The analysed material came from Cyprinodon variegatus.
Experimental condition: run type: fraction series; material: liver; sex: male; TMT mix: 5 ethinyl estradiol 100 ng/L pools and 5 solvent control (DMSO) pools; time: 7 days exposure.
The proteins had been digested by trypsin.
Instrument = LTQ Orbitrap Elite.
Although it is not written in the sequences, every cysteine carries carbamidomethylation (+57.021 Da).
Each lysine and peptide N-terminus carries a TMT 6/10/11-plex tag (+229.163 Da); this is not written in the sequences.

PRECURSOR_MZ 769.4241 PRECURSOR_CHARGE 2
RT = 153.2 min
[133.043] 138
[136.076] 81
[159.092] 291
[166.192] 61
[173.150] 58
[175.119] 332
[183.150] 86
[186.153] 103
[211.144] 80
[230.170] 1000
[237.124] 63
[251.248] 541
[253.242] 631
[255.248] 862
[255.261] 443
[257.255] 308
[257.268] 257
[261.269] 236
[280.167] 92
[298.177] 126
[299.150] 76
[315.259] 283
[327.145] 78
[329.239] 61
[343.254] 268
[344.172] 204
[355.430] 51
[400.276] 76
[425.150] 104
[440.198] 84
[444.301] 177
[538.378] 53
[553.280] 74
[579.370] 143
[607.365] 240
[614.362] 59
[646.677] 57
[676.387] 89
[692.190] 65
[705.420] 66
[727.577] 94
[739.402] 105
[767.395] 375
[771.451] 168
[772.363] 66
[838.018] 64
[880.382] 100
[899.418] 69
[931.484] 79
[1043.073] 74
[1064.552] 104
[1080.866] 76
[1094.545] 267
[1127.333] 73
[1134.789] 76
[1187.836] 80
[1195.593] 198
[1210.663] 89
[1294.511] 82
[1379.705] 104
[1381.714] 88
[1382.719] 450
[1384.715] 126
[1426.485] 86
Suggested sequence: LTYCPLSLWR [very strong, 99%]
Chemical formula: C69[13C]4H113N16[15N]O17S
Calculated mass: 1536.8326 Da
Share of listed intensity explained: 42%
Bonds covered: 5 of 9
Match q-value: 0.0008
Organism: Cyprinodon variegatus
Residues the ladder does not order: P5-W9
Marked peaks:
133.043,C(cam) immonium
136.076,Y immonium
159.092,W immonium
175.119,y1
230.170,tag ion
280.167,internal PLS-H2O
298.177,internal PLS
315.259,a1
343.254,b1
344.172,y2-NH3
425.150,internal TYC
444.301,b2
579.370,a3
607.365,b3
739.402,a4
767.395,b4
771.451,y6
931.484,y7
1094.545,y8
1195.593,y9